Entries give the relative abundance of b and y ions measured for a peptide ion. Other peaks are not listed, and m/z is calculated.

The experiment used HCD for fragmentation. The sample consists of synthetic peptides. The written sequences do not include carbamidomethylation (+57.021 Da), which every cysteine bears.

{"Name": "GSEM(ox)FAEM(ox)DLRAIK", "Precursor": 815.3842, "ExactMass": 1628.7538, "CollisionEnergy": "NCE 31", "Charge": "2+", "mz": [147.113, 1062.561, 600.419, 991.524, 1209.630, 862.482, 421.139, 715.446, 274.103, 685.789, 487.335, 260.197, 1356.665, 568.207, 331.234, 1483.656], "intensity": [100, 97, 87, 78, 66, 54, 44, 40, 37, 32, 27, 27, 24, 23, 23, 22], "assignment": ["y1", "y9", "y5", "y8", "y10", "y7", "b4", "y6", "b3", "b12++", "y4", "y2", "y11", "b5", "y3", "b13"]}

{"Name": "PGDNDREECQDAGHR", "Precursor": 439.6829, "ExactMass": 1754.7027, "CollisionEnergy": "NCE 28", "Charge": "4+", "mz": [369.199, 440.236, 658.744, 555.263, 457.186, 537.201, 220.622, 553.557, 601.231, 175.119, 185.103, 392.665, 312.178, 156.593, 328.143, 534.550, 155.081, 278.135, 496.208, 270.108], "intensity": [100, 71, 65, 56, 48, 47, 39, 38, 21, 17, 14, 12, 11, 11, 8, 8, 8, 7, 7, 6], "assignment": ["y3", "y4", "b11++", "y5", "b8++", "b9++", "y4++", "y14+++", "b10++", "y1", "y3++", "b7++", "y2", "y2++", "b6++", "y13+++", "b2", "y5++", "y12+++", "b3"]}

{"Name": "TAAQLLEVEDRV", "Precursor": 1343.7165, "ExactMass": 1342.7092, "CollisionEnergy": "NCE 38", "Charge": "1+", "mz": [274.187, 372.188, 173.092, 485.272, 389.214, 518.257, 244.129, 617.325], "intensity": [100, 82, 44, 42, 37, 33, 28, 23], "assignment": ["y2", "b4", "b2", "b5", "y3", "y4", "b3", "y5"]}

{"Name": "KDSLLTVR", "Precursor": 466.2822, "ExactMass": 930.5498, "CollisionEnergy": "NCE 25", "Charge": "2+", "mz": [803.462, 688.435, 488.319, 244.129, 375.235, 601.403, 175.119, 557.329, 757.445, 444.245, 331.161, 274.187, 658.377], "intensity": [100, 56, 21, 12, 12, 9, 8, 3, 3, 3, 2, 2, 1], "assignment": ["y7", "y6", "y4", "b2", "y3", "y5", "y1", "b5", "b7", "b4", "b3", "y2", "b6"]}

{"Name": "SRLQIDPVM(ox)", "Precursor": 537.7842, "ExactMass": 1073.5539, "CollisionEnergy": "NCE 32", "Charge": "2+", "mz": [166.053, 713.394, 909.515, 362.174, 810.447, 598.367, 485.283, 357.201, 265.122, 405.727, 477.201, 244.140], "intensity": [100, 100, 52, 17, 15, 13, 11, 7, 6, 4, 4, 3], "assignment": ["y1", "b6", "b8", "y3", "b7", "b5", "b4", "b6++", "y2", "b7++", "y4", "b2"]}